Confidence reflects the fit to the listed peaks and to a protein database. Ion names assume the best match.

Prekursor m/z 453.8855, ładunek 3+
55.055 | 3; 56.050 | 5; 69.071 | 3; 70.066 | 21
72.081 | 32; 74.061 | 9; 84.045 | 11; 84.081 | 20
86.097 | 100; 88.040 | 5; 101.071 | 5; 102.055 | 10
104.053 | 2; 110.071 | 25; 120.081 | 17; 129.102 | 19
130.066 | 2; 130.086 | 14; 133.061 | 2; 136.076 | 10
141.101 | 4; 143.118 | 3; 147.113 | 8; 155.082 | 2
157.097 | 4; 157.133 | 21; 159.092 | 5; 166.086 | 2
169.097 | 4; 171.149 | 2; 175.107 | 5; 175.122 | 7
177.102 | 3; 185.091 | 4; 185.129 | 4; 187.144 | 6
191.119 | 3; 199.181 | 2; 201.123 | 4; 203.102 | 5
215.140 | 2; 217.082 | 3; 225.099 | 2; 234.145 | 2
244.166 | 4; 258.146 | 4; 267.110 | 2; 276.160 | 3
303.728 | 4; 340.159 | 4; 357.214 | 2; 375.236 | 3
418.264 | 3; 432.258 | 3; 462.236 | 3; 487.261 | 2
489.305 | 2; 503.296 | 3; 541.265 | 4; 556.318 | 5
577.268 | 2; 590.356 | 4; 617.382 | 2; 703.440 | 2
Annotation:
- Imm-P, 70.066
- y1(2+), 74.061
- Imm-E-H2O, 84.045
- Imm-K-NH3, 84.081
- Imm-L/I, 86.097
- a1, 88.040
- Imm-E, 102.055
- y1-H2O, 129.102
- y2-NH3(2+), 130.066
- y1-NH3, 130.086
- y1, 147.113
- Imm-W, 159.092
- a2, 217.082
- y2-H2O, 258.146
- y2, 276.160
- y3, 462.236
- b5, 541.265
- y4, 577.268
Best hit: DEKPALEDWEK, probability 55%
Observed mass: 1358.635 Da

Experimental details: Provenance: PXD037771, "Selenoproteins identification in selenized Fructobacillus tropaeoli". Taxon: Fructobacillus tropaeoli. Sample conditions: strain: CRL 2034; material: cell-free extract; medium: MRSf; time: 24 h growth; extract: size-exclusion chromatography selenium peak fraction, trypsin digest. The peptides come from proteins digested with trypsin. The fragmentation method was HCD, and the measurements were made on Q Exactive HF.